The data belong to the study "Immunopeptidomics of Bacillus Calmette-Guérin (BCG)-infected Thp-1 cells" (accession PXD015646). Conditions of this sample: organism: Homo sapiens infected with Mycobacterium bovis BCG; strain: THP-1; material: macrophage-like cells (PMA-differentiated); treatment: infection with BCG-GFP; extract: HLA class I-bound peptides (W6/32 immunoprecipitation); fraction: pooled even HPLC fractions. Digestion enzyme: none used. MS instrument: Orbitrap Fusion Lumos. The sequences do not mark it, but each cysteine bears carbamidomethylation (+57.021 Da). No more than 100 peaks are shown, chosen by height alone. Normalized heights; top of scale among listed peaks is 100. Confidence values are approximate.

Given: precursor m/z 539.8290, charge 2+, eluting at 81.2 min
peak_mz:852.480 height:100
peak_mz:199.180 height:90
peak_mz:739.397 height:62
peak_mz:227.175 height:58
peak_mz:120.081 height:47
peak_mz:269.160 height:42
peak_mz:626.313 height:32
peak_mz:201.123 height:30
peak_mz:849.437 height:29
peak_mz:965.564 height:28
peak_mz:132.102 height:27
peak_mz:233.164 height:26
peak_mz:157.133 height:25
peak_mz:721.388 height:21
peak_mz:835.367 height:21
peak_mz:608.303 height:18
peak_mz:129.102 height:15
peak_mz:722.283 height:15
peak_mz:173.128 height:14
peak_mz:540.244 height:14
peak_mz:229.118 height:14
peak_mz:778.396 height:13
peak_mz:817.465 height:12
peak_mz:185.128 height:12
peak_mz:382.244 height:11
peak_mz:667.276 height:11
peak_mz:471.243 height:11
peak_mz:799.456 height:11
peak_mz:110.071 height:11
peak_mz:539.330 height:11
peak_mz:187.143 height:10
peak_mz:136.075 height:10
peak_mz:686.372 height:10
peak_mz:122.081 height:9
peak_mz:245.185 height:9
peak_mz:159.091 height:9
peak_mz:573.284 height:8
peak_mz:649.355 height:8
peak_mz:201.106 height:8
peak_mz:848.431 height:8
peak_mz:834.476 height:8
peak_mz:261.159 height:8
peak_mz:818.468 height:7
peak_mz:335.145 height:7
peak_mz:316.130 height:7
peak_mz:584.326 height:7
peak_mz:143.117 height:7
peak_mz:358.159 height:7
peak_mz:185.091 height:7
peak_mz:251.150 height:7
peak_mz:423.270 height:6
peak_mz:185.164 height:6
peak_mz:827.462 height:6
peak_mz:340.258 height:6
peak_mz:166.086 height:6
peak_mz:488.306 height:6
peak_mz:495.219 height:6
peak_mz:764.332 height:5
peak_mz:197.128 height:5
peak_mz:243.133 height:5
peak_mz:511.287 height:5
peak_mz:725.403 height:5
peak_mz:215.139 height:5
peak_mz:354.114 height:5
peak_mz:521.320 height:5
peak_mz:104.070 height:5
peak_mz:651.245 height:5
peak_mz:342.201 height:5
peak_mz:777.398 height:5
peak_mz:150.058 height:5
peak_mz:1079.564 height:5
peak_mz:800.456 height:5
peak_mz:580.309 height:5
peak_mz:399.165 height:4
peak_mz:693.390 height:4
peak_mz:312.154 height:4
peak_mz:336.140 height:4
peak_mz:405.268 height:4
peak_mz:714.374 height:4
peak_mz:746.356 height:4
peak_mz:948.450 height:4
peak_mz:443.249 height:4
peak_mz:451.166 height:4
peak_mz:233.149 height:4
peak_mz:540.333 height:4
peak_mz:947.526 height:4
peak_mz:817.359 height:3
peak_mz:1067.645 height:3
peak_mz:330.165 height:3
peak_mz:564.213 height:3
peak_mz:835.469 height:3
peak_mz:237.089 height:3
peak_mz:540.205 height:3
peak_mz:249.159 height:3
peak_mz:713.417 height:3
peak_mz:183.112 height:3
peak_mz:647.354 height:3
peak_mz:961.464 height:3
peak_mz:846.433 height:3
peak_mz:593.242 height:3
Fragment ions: 132.102 = y1 +L; 269.160 = y2 +H; 382.244 = y3 +I; 511.287 = y4 +E; 626.313 = y5 +D; 739.397 = y6 +L; 852.480 = y7 +I; 965.564 = y8 +I; 227.175 = b2 +LI; 340.258 = b3 +I; 251.150 = y2-18; 608.303 = y5-18; 721.388 = y6-18; 834.476 = y7-18; 199.180 = a2; 201.123 = int(LD-28); 215.139 = int(EI-28); 229.118 = int(LD); 243.133 = int(EI); 342.201 = int(ILD); 358.159 = int(LDE); 471.243 = int(ILDE); 495.219 = int(DEIH); 110.071 = imm. H
Ranked matches:
#1 LIILDEIHL [favoured, 80%]
#2 ILIIDEIHL [outside chance, 20%]
The sequence fits with Ile and with Leu.
Measured neutral mass: 1077.643 Da